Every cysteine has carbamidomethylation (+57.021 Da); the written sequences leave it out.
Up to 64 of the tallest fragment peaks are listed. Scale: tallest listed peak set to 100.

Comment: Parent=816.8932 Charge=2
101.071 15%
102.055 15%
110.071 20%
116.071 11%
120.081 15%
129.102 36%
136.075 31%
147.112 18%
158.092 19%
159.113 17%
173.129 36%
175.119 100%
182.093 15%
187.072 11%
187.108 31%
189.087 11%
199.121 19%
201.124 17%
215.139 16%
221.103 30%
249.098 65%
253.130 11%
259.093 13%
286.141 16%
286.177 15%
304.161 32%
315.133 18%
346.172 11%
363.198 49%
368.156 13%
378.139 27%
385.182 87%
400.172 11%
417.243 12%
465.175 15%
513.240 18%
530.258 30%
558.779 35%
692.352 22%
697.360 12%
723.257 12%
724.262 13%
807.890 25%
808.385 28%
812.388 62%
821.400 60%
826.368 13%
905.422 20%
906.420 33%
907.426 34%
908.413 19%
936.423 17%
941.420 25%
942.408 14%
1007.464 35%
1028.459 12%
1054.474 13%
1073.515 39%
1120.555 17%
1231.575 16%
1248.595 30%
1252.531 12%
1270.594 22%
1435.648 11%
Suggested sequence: (+42.01)-RADQLADESLESTR
P(correct): 99%
Mods: acetylation on the N-terminus; Theoretical neutral mass: 1631.7751 Da; Precursor mass error: -2.0 ppm; Intensity explained: 52%; Bonds covered: 10 of 13; Source protein: Synaptosomal-associated protein 25 (SNAP25, P60880); Position in protein: 17-30; Protein's organism: Homo sapiens; Neutral mass: 1631.772 Da
Marked peaks:
| m/z | ion |
|---|---|
| 175.119 | y1 |
| 363.198 | y3 |
| 692.352 | y6 |
| 821.400 | y7 |
| 936.423 | y8 |
| 1007.464 | y9 |
| 1120.555 | y10 |
| 1248.595 | y11 |
| 199.121 | b1 |
| 385.182 | b3 |
| 513.240 | b4 |
| 697.360 | b6 |
| 812.388 | b7 |
| 941.420 | b8 |
| 1028.459 | b9 |
| 1270.594 | b11 |
| 158.092 | y1-NH3 |
| 346.172 | y3-NH3 |
| 1231.575 | y11-NH3 |
| 253.130 | b2-NH3 |
| 368.156 | b3-NH3 |
| 807.890 | precursor-H2O^2 |
| 808.385 | precursor-NH3^2 |
| 173.129 | internal-SL-CO |
| 187.072 | internal-AD |
| 189.087 | internal-ST |
| 201.124 | internal-SL |
| 101.071 | imm Q |
| 102.055 | imm E |

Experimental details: This one is from Homo sapiens. Post-mortem brain tissue from a person with dementia was separated by ultracentrifugation into soluble and aggregated (amyloidal plaque) protein fractions to profile their proteomes and protein deamidation. Tryptic peptides of each preparation were fractionated by ERLIC and each fraction analysed by LC-MS/MS. The sample: run type: fraction series; material: post-mortem brain tissue; clinical group: dementia; fraction: ERLIC fraction 13. Proteins were proteolysed with trypsin. Frag. method: HCD.